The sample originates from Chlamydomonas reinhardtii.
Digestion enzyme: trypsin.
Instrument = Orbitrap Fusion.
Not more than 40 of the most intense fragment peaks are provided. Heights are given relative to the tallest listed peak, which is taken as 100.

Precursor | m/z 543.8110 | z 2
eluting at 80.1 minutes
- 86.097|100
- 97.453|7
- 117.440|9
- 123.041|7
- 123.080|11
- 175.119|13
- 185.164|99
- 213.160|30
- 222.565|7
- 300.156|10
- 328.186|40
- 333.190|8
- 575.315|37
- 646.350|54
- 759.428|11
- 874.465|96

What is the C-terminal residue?
Arginine, R.

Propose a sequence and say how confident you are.
LVDLALETGR
Match probability: 0.99
Could also be: nothing close

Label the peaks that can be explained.
86.097 (imm. L/I); 185.164 (a_2); 874.465 (y_8); 646.350 (y_6); 328.186 (b_3); 575.315 (y_5); 213.160 (b_2); 175.119 (y_1); 759.428 (y_7); 300.156 (internal-DLA); 333.190 (y_3)

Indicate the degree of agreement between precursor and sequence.
Theoretical m/z 543.8113; mass error -0.6 ppm.

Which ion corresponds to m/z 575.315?
You are looking at y_5 at m/z 575.315, which corresponds to the last 5 residues (LETGR), charge 1+.

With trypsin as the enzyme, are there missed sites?
No site was missed.